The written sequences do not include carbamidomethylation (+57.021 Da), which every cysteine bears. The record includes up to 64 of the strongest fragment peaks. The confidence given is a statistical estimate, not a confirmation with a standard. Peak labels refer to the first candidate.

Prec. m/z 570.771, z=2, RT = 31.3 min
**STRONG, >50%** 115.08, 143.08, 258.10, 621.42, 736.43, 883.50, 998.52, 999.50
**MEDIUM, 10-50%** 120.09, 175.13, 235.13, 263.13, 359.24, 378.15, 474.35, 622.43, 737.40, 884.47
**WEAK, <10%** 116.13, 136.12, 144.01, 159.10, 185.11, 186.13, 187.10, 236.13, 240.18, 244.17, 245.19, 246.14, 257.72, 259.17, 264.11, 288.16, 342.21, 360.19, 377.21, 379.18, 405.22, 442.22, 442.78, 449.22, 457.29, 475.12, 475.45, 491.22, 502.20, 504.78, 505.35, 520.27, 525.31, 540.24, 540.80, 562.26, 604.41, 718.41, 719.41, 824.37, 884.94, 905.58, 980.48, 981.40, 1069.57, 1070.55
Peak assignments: {"y1+": 175.13, "y2+": 246.14, "y3+": 359.24, "y4+": 474.35, "y5+": 621.42, "y6+": 736.43, "y7+": 883.50, "y7++": 442.22, "y8+": 998.52, "y9+": 1069.57, "b2+": 143.08, "b3+": 258.10, "b4+": 405.22, "b5+": 520.27, "y3-NH3+": 342.21, "y4-NH3+": 457.29, "y5-NH3+": 604.41, "y6-H2O+": 718.41, "y6-NH3+": 719.41, "y8-H2O+": 980.48, "b3-H2O+": 240.18, "b5-H2O+": 502.20, "a2+": 115.08, "a4+": 377.21, "immonium F": 120.09, "y3+ isotope": 360.19, "y5+ isotope": 622.43, "y6+ isotope": 737.40, "y7+ isotope": 884.47, "y8+ isotope": 999.50, "y9+ isotope": 1070.55}
Top candidate: AADFDFDLAR (very strong, 99%)
Modified residues: none
Molecular formula: C51H73N13O17
Share of listed intensity explained: 83%
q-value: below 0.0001
Organism: Nitrosopumilus maritimus
Precursor neutral mass: 1139.527 Da

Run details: The biological material was derived from Nitrosopumilus maritimus SCM1. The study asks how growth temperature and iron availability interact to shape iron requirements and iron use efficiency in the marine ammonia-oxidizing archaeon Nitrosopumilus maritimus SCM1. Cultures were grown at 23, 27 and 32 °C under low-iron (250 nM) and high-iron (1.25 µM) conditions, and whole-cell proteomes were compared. Protease used: trypsin. Spectra were acquired on Orbitrap Fusion. MS2 resolution: low (0.5 m/z tolerance).